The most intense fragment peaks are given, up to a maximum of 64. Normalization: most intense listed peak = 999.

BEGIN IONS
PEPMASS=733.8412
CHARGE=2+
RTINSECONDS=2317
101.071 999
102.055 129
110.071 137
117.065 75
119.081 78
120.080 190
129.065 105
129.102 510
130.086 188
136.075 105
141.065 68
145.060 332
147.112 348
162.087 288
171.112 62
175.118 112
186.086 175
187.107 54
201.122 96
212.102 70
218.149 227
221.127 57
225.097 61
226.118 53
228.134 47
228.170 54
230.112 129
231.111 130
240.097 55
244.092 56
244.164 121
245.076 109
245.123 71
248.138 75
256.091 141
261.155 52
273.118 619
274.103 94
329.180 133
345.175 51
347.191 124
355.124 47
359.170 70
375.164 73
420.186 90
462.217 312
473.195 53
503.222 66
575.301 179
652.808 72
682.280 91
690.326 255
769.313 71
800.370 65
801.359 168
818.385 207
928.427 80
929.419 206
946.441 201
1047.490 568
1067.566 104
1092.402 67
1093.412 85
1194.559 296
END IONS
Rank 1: SGQFTQQDIDEAK, 99%
Modified residues: none | Elemental formula: C61H95N17O25 | Calculated mass: 1465.6685 Da | Bonds covered: 11 of 12 | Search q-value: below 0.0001 | Species: Sparus aurata | Precursor neutral mass: 1465.668 Da | Residues the ladder does not order: S1-G2
Matched peaks:
m/z 101.07: immonium Q
m/z 102.06: immonium E
m/z 117.07: a2
m/z 120.08: immonium F
m/z 129.10: y1-H2O
m/z 130.09: y1-NH3
m/z 145.06: b2
m/z 147.11: y1
m/z 186.09: int GQ
m/z 201.12: y2-NH3
m/z 212.10: int TQ-H2O
m/z 218.15: y2
m/z 230.11: int TQ
m/z 244.09: int QD
m/z 245.08: int DE
m/z 245.12: a3
m/z 256.09: b3-NH3
m/z 273.12: b3
m/z 329.18: y3-H2O
m/z 347.19: y3
m/z 420.19: b4
m/z 462.22: y4
m/z 473.20: int TQQD
m/z 503.22: b5-H2O
m/z 575.30: y5
m/z 652.81: y11-H2O²⁺
m/z 690.33: y6
m/z 800.37: y7-H2O
m/z 801.36: y7-NH3
m/z 818.39: y7
m/z 928.43: y8-H2O
m/z 929.42: y8-NH3
m/z 946.44: y8
m/z 1047.49: y9
m/z 1194.56: y10

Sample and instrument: Origin (species): Sparus aurata. Recorded for this sample: material: skin mucus; treatment: hypoxia. Proteins were digested with trypsin. Instrument of acquisition: Q Exactive.